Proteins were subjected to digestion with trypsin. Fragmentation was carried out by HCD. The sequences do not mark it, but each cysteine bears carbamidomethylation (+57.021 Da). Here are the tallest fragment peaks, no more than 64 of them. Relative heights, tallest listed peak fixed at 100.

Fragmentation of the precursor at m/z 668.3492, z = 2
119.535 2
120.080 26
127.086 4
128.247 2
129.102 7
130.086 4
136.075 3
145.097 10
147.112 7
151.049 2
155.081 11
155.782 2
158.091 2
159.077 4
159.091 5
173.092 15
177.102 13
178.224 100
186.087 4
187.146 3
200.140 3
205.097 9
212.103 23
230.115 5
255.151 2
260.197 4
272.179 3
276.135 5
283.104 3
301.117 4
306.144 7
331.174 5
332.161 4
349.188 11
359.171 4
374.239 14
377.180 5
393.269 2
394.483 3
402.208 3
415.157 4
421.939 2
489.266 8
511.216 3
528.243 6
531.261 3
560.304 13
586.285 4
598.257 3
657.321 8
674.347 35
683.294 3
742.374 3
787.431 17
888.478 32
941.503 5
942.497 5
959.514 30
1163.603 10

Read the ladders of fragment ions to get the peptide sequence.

Precursor neutral mass is 1334.684 Da (m/z 668.3492, charge state 2+).

y ions, from the C-terminus, starting at water plus a proton (19.018):
y1 147.112: +128.094 = K
y2 260.197: +113.085 = L/I
y3 374.239: +114.042 = N
y4 489.266: +115.027 = D
y5 560.304: +71.038 = A
y6 674.347: +114.043 = N
y7 787.431: +113.084 = L/I
y8 888.478: +101.047 = T
y9 959.514: +71.036 = A
y11 1163.603: +204.089 = possibly F + G (order not shown)
Taking the last y ion from MH+ leaves 172.09 = possibly A + T (order not shown)

We read the b series from the N-terminus, starting from a proton (1.007):
b2 173.092: +172.085 = possibly A + T (order not shown)
b3 230.115: +57.023 = G
b4 377.180: +147.065 = F

Reading, N- to C-terminus: <172.085>GFATLNADNLK (unresolved stretches are given as masses). Read L as L or I.

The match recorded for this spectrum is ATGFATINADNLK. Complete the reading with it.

172.085 = AT (calculated 172.085)
Whole peptide: calculated 1334.683 Da, measured 1334.684.

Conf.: 0.99
Ions assigned: 120.08 = F immonium, 129.10 = y1-H2O, 130.09 = y1-NH3, 145.10 = a2, 147.11 = y1, 155.08 = b2-H2O, 158.09 = NA-CO internal, 159.08 = TG internal, 173.09 = b2, 177.10 = GF-CO internal, 186.09 = NA internal, 205.10 = GF internal, 212.10 = b3-H2O, 230.12 = b3, 260.20 = y2, 276.14 = GFA internal, 306.14 = TGF internal, 349.19 = a4, 359.17 = b4-H2O, 374.24 = y3, 377.18 = b4, 415.16 = NADN internal, 489.27 = y4, 531.26 = b6-H2O, 560.30 = y5, 657.32 = y6-NH3, 674.35 = y6, 787.43 = y7, 888.48 = y8, 941.50 = y9-H2O, 942.50 = y9-NH3, 959.51 = y9, 1163.60 = y11